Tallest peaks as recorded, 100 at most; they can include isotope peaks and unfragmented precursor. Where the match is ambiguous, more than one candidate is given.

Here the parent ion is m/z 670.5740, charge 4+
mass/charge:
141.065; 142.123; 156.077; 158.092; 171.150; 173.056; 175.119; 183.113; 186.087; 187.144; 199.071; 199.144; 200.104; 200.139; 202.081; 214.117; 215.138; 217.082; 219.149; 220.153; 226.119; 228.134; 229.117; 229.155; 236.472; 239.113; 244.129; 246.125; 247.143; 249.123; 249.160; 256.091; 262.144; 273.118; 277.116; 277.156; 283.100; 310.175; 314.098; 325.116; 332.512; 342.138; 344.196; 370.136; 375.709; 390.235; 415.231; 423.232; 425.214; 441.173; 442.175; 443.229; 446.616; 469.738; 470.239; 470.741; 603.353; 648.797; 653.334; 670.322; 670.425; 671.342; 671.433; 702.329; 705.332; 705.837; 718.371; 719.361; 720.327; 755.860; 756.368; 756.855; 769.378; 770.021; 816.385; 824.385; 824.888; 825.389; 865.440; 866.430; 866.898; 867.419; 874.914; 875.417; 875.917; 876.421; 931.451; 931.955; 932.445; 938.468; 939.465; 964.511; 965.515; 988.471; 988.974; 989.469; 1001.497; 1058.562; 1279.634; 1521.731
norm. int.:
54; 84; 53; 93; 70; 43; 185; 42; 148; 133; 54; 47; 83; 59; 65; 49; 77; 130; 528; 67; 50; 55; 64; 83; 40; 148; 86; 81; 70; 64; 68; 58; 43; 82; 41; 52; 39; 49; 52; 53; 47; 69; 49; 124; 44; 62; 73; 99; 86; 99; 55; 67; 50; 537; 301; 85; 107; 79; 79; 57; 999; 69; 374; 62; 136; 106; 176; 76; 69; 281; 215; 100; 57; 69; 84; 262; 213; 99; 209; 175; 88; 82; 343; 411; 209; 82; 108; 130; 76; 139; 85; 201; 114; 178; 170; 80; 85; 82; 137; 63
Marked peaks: 175.119 = y1; 423.232 = y3; 653.334 = y5; 938.468 = y7; 469.738 = y7++; 648.797 = y10++; 705.332 = y11++; 755.860 = y12++; 824.385 = y13++; 874.914 = y14++; 988.471 = y16++; 247.143 = b2; 931.451 = b9; 158.092 = y1-NH3; 219.149 = a2; 273.118 = internal QGS; 220.153 = a2 iso1; 470.239 = y7++ iso1; 470.741 = y7++ iso2; 705.837 = y11++ iso1; 756.368 = y12++ iso1; 824.888 = y13++ iso1; 825.389 = y13++ iso2; 875.417 = y14++ iso1; 875.917 = y14++ iso2; 876.421 = y14++ iso3; 939.465 = y7 iso1; 988.974 = y16++ iso1; 989.469 = y16++ iso2
Peptide call: FVQGSNANITHTINEDERTEFTR, probability 0.99
Molecular formula: C113H175N35O41 | Calculated mass: 2678.2685 Da | Error: -0.6 ppm | Source protein: Fimbrin (MMYC01_207740, A0A175VW66) | Location: 125-147 | Measured neutral mass: 2678.267 Da | Stretches of unproven order: F1-V2, Q3-A7, N8-I9, N14-D16, E17-R18, T19-E20, F21-T22

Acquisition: Origin (species): Madurella mycetomatis. Sample conditions: strain: MM55; material: mycelia; treatment: iron limitation; time: 7 days; medium: iron-deplete yeast nitrogen base with glucose and glutamine, pH 6.5; extract: SDS lysate, FASP tryptic digest. Peptides were generated by digestion with trypsin. MS2 spectra: HCD, acquired on Q Exactive.